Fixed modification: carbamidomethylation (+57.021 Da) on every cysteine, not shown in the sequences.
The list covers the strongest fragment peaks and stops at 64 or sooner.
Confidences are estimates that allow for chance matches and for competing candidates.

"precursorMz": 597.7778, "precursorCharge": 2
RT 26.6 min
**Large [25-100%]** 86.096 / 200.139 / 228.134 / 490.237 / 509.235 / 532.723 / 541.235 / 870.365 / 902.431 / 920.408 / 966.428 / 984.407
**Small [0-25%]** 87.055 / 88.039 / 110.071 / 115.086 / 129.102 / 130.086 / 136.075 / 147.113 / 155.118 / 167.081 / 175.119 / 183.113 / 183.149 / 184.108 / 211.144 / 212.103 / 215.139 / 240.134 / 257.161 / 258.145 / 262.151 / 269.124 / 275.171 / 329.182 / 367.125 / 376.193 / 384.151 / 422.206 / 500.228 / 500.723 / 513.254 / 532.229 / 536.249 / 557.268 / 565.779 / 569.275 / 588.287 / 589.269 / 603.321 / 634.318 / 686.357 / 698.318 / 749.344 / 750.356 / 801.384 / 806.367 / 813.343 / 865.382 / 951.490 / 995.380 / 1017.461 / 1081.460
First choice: LPNGDEFM(+15.99)QK (99%)
PTMs: oxidation on M8; Share of listed intensity explained: 51%; Bond coverage: 9 of 9; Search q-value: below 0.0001; Residues whose order the peaks leave open: none
Fragment ions: {"86.096": "L/I immonium", "87.055": "N immonium", "88.039": "D immonium", "129.102": "y1-H2O", "130.086": "y1-NH3", "147.113": "y1", "183.149": "a2", "211.144": "b2", "257.161": "y2-H2O", "258.145": "y2-NH3", "269.124": "internal-PNG", "275.171": "y2", "384.151": "internal-PNGD", "422.206": "y3", "509.235": "y9-CH4SO^2+", "532.229": "y9-H2O^2+", "532.723": "y9-NH3^2+", "541.235": "y9^2+", "565.779": "precursor-CH4SO^2+", "569.275": "y4", "634.318": "y5-CH4SO", "698.318": "y5", "749.344": "y6-CH4SO", "806.367": "y7-CH4SO", "813.343": "y6", "870.365": "y7", "920.408": "y8-CH4SO", "984.407": "y8", "1017.461": "y9-CH4SO", "1081.460": "y9"}
Probable co-eluting peptide: NLTDM(+15.99)INNSR/2 at m/z 597.28, with y1 175.119, b2 228.134, y2 262.151, b3 329.182, y3 376.193, y4 490.237, y5 603.321, y6 750.356, y7 865.382, y8 966.428

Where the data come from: Sample from Prevotella intermedia ATCC 25611 = DSM 20706. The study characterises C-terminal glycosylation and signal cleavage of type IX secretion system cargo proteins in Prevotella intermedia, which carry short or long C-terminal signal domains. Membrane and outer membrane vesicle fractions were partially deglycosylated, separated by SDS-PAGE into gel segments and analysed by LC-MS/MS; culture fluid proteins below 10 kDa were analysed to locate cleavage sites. Sample details: strain: ATCC 25611; medium: brain-heart infusion and tryptic soy broth with hemin, vitamin K and cysteine; time: 24 h growth. Proteins were subjected to digestion with trypsin. The peptides were measured on Orbitrap Fusion Lumos.